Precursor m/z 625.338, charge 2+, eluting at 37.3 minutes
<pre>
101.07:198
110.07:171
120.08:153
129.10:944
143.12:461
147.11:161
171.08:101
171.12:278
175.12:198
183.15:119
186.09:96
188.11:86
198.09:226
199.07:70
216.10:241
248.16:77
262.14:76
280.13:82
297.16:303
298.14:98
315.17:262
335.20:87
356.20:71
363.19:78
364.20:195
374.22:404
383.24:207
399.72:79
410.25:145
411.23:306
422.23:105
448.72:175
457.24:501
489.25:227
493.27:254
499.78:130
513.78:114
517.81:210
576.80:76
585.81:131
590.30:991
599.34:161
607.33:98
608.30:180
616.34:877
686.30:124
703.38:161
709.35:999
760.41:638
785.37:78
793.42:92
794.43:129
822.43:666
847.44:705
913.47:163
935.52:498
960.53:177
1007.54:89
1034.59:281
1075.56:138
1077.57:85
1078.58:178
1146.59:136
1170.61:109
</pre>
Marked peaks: y1 +K at 147.11, y2 +T at 248.16, y3 +S at 335.20, y4 +S at 422.23, y5 +A at 493.27, y6 +D at 608.30, y7 +T at 709.35, y8 +I at 822.43, y9 +L at 935.52, y10 +V at 1034.59, b2 +QS at 216.10, b3 +V at 315.17, y1-H2O at 129.10, b2-H2O at 198.09, b2-NH3 at 199.07, b3-H2O at 297.16, b3-NH3 at 298.14, b4-H2O at 410.25, b4-NH3 at 411.23, a1 at 101.07, a2 at 188.11, p-H2O(2+) at 616.34
First choice: QSVLITDASSTK (confidence 90%)
Modifications: none; Chemical formula: C52H92N14O21; Calculated mass: 1248.6561 Da; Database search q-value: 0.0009; Neutral mass: 1248.661 Da; Stretches of unproven order: Q1-S2

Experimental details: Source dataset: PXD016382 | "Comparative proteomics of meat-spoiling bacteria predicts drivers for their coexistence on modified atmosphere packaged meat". Sample conditions: material: bacterial cells; medium: meat simulation medium; time: exponential growth phase. The protease here was trypsin. Data were collected with HCD fragmentation on Q Exactive HF-X.